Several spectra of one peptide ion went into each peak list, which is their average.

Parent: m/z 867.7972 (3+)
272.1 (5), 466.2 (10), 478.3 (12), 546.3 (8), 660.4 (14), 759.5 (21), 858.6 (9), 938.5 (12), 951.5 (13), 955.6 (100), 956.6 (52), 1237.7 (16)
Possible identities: {"DVISPPALPSSDDAPAIPVVDLSVAR": "60%"}
Identified fragments: 955.6 y9, 956.6 y9 isotope, 759.5 y7, 660.4 y6, 478.3 y9 2+, 938.5 y9-NH3, 858.6 y8

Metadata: Sample species: Zea mays. Fragmentation was done with HCD. Fragment tolerance: 0.5 m/z.